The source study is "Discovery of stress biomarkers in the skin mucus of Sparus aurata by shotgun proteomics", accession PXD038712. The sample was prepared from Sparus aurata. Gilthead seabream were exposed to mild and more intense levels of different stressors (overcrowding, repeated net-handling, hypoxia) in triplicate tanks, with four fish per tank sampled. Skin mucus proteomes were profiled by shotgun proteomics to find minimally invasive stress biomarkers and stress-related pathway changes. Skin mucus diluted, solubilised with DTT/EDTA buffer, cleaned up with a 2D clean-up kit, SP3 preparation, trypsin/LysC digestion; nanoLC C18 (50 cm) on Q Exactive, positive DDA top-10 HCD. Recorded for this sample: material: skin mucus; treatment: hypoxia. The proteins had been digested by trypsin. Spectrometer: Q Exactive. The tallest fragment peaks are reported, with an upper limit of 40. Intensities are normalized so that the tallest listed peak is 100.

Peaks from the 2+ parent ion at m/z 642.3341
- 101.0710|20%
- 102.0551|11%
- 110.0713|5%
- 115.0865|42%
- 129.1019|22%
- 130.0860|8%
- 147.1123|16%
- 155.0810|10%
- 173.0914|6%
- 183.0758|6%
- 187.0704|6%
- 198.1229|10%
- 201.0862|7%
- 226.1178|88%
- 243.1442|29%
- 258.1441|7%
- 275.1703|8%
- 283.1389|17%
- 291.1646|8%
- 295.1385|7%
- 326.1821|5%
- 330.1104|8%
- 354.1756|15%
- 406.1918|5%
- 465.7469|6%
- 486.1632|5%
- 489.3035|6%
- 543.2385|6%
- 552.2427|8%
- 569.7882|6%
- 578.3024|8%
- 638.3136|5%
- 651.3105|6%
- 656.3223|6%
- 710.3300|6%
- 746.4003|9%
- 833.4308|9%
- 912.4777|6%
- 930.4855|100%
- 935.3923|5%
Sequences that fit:
1) AGPQPSGAETIQK (confidence 0.99)
Modified residues: none
Elemental formula: C54H90N16O20
Theoretical neutral mass: 1282.6517 Da
Bonds covered: 8 of 12
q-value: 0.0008
Source protein: General vesicular transport factor p115 (USO1, A0A671WUZ8)
Position in protein: 13-25
Measured neutral mass: 1282.654 Da
Order not shown by the fragments: A1-G2, G7-E9, T10-I11
Labelled peaks:
101.0710,a2
102.0551,Imm-E
129.1019,y1-H2O
130.0860,y1-NH3
147.1123,y1
155.0810,internal GP
173.0914,internal AE-CO
183.0758,internal AE-H2O
198.1229,a3
201.0862,internal AE
226.1178,b3
258.1441,y2-NH3
275.1703,y2
283.1389,internal GPQ
326.1821,a4
354.1756,b4
465.7469,y9^2
489.3035,y4
543.2385,internal PSGAET
569.7882,y11-NH3^2
578.3024,y11^2
746.4003,y7
833.4308,y8
912.4777,y9-H2O
930.4855,y9